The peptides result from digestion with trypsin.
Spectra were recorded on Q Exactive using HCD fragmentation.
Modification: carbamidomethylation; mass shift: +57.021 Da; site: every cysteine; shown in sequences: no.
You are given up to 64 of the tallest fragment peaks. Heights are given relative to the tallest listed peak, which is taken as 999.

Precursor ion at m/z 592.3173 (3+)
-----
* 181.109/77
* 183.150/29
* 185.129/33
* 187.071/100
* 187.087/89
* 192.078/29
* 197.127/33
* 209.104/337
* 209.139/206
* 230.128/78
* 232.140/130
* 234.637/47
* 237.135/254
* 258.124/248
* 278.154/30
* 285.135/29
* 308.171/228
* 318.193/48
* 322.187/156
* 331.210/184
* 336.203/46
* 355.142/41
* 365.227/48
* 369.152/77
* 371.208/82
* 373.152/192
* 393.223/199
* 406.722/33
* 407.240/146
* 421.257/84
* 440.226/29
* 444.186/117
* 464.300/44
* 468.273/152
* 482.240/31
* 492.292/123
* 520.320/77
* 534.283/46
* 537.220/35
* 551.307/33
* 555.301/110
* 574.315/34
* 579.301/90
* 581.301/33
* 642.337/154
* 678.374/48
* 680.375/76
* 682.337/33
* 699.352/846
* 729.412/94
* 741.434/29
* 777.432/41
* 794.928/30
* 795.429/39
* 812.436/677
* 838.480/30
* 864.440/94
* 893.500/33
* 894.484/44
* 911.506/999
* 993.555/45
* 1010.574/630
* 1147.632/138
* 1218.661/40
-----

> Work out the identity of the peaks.
y2 232.140
y3 331.210
y4 468.273
y4²⁺ 234.637
y5 555.301
y5²⁺ 278.154
y6 642.337
y7 699.352
y8 812.436
y8²⁺ 406.722
y9 911.506
y10 1010.574
y11 1147.632
y11²⁺ 574.315
y12 1218.661
y15²⁺ 794.928
b2 187.071
b3 373.152
b4 444.186
b8 864.440
y7-NH3 682.337
y9-H2O 893.500
y9-NH3 894.484
y10-NH3 993.555
b3-H2O 355.142
internal AH-CO 181.109
internal AI 185.129
internal AH 209.104
internal HV-CO 209.139
internal WA-CO 230.128
internal HV 237.135
internal WA 258.124
internal AHV 308.171
internal IAH 322.187
internal HVV 336.203
internal GSSH 369.152
internal WAI 371.208
internal AIAH 393.223
internal AHVV 407.240
internal IAHV 421.257
y15²⁺ isotope 795.429

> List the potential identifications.
1. GEWAIAHVVLGSSHVGR	confident

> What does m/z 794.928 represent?
m/z 794.928 represents y15²⁺, namely the last 15 residues (WAIAHVVLGSSHVGR), charge 2+.

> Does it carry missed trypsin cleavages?
The peptide contains none.

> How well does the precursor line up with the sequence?
m/z calculated: 592.3164. Resulting error: +1.5 ppm.

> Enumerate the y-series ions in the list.
y2, y3, y4, y5, y6, y7, y8, y9, y10, y11, y12 and y15.